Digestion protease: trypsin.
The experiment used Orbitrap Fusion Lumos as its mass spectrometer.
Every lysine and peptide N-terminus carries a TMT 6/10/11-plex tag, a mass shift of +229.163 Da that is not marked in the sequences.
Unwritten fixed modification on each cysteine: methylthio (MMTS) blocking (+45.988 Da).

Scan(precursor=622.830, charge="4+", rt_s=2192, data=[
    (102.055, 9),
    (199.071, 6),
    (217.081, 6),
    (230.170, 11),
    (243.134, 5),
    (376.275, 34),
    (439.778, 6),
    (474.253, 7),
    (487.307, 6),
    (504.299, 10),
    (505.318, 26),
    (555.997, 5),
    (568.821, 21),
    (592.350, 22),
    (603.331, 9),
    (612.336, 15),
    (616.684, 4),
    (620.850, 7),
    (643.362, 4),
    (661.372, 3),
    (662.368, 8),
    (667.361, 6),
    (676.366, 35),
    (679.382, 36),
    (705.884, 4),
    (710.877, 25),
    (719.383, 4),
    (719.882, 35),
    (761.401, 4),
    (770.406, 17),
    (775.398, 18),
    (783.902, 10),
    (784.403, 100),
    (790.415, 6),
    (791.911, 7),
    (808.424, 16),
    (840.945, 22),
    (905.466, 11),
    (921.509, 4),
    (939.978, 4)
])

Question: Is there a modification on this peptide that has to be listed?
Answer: Yes, this peptide carries deamidation on Q14.

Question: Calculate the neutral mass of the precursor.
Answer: Taking the proton mass 1.00728 off the m/z and then multiplying by 4 gives 2487.291 Da.

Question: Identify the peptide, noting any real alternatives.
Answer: QKYEESQSELESSQ[+0.9840]K
Estimated confidence: 99%

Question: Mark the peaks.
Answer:
imm. E	102.06
internal ES-H2O	199.07
internal ES	217.08
intact tag	230.17
internal EL	243.13
y1	376.28
b3 2+	439.78
y2-H2O	487.31
b4 2+	504.30
y2	505.32
b5 2+	568.82
y3	592.35
b6-H2O 2+	603.33
b6 2+	612.34
y4-H2O	661.37
b7-H2O 2+	667.36
b7 2+	676.37
y4	679.38
b8-H2O 2+	710.88
b8 2+	719.88
b9-H2O 2+	775.40
b9 2+	784.40
y5-H2O	790.42
y5	808.42
b10 2+	840.95
b11 2+	905.47
y6	921.51
b12-H2O 2+	939.98

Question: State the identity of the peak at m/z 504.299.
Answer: m/z 504.299 is labelled b4 2+, which refers to the first 4 residues (QKYE), charge 2+.

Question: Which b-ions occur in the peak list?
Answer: b3, b4, b5, b6, b7, b8, b9, b10 and b11.